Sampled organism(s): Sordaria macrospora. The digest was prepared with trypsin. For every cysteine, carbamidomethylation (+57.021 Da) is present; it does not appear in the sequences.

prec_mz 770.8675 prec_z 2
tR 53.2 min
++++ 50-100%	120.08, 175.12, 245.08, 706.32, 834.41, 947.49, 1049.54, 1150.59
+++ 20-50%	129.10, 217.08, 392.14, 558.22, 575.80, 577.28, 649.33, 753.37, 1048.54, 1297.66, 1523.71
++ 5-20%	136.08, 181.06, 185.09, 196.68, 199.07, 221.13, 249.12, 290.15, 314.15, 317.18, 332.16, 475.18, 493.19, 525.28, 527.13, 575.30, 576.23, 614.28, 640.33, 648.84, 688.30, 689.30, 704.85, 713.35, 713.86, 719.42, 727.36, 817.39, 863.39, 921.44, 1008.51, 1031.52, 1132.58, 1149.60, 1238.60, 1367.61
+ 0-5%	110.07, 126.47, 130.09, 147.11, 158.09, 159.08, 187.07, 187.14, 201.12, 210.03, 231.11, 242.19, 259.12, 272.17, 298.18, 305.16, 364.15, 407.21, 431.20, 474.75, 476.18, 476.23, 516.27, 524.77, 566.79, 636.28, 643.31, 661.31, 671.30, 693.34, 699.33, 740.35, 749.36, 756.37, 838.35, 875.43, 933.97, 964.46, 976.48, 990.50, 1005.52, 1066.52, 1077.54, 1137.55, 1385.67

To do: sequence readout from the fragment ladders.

Precursor (2+) at m/z 770.8675: neutral mass 1539.720 Da.

Stepping through the y ions from the C-terminus, beginning from water plus a proton (19.018):
y1 175.12: +156.10 = R
y2 290.15: +115.03 = D
y4 577.28: +287.13 = possibly M + R, or T + W (order not shown)
y5 706.32: +129.04 = E
y6 834.41: +128.09 = K
y7 947.49: +113.08 = L/I
y8 1048.54: +101.05 = T
y9 1149.60: +101.06 = T
MH+ minus the last y ion: 391.13 = residues not identified by this step

b ladder as read from the N-terminus, with a proton (1.007) as the base:
b2 245.08: +244.07 = possibly D + E, or M(+15.99) + P (order not shown)
b3 392.14: +147.06 = F
b4 493.19: +101.05 = T
b 964.46: +471.27 = residues not identified by this step

These singly charged ions give only part of the sequence: <244.07>FTTLKE<287.13>DR. L is written for L/I.

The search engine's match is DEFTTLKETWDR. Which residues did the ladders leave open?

The gap of 244.07 is DE, calculated 244.070.
The gap of 287.13 is TW, calculated 287.127.
The whole peptide comes to 1539.721 Da, against 1539.720 measured.

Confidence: very high, 99%
Explained peaks:
* 175.12 = y1
* 290.15 = y2
* 577.28 = y4
* 706.32 = y5
* 834.41 = y6
* 947.49 = y7
* 1048.54 = y8
* 524.77 = y8++
* 1149.60 = y9
* 575.30 = y9++
* 648.84 = y10++
* 713.35 = y11++
* 245.08 = b2
* 392.14 = b3
* 493.19 = b4
* 964.46 = b8
* 158.09 = y1-NH3
* 688.30 = y5-H2O
* 817.39 = y6-NH3
* 1031.52 = y8-NH3
* 475.18 = b4-H2O
* 576.23 = b5-H2O
* 217.08 = a2
* 364.15 = a3
* 221.13 = FT-CO internal
* 231.11 = FT-H2O internal
* 242.19 = LK internal
* 249.12 = FT internal
* 120.08 = imm. F